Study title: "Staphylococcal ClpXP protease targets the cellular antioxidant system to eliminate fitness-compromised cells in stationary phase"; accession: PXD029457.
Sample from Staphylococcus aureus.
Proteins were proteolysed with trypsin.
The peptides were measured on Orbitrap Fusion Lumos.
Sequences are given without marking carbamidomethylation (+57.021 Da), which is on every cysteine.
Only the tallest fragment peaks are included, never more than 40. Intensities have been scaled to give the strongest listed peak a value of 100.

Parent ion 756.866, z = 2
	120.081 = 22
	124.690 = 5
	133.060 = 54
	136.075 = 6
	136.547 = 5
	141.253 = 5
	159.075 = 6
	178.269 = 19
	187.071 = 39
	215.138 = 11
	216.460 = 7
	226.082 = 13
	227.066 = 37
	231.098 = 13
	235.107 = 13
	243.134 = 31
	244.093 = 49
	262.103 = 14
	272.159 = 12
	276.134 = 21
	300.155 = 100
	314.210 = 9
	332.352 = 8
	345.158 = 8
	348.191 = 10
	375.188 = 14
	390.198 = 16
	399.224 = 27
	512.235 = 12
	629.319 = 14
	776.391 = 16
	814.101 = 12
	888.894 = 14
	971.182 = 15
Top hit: DALVTEFQSFLEN (confidence 0.99)
Mods: none
Elemental formula: C68H101N15O24
Calculated monoisotopic mass: 1511.7144 Da
Matched intensity: 71%
Bonds covered: 8 of 12
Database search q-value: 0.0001
From protein: Coproheme decarboxylase (chdC, Q99W24)
Cleavage: one end was not made by the enzyme
Residues the ladder does not order: D1-A2, T5-E6, Q8-F10
Annotation: 120.08 is imm(F), 133.06 is y1, 159.08 is a2, 187.07 is b2, 215.14 is internal LE-CO, 231.10 is internal TE, 235.11 is internal SF, 243.13 is internal LE, 244.09 is y2-H2O, 262.10 is y2, 272.16 is a3, 276.13 is internal FQ, 300.16 is b3, 348.19 is internal SFL, 375.19 is y3, 399.22 is b4, 629.32 is b6, 776.39 is b7